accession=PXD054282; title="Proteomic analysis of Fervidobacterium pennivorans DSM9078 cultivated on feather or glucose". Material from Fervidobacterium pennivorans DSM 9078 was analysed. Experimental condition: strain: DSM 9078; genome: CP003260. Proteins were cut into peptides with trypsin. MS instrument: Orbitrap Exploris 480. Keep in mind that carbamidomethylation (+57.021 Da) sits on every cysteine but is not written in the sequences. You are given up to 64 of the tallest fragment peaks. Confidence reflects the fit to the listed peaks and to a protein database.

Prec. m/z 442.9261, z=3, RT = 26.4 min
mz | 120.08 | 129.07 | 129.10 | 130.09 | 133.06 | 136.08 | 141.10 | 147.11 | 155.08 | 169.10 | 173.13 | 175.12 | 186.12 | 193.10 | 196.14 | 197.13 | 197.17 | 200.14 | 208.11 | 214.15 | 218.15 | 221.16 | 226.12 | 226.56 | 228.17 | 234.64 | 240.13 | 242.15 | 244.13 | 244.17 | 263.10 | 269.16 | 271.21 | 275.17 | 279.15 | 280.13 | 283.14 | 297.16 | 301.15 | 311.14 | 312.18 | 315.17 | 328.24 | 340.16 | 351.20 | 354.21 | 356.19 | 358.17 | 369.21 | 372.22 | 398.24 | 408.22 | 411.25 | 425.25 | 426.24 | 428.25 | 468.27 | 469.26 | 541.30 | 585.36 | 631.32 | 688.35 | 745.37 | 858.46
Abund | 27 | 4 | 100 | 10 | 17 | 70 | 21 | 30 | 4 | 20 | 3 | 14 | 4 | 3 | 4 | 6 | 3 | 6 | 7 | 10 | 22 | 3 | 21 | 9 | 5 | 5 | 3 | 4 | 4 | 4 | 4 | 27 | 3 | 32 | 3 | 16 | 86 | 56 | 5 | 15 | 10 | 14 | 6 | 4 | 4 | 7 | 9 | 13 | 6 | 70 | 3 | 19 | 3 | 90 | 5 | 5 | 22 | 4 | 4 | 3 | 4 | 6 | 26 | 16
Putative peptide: VKQILGGYGVHR (confidence 0.99)
Formula: C60H99N19O15
Theoretical neutral mass: 1325.7568 Da
Matched intensity: 17%
Taxon: Fervidobacterium pennivorans
Assigned peaks: imm(Y) = 136.08 | y_7 = 745.37 | y_4 = 468.27 | y_8 = 858.46 | y_1 = 175.12 | y_2 = 312.18 | a_3 = 328.24 | y_6 = 688.35 | y_4^2 = 234.64 | b_2 = 228.17 | y_3 = 411.25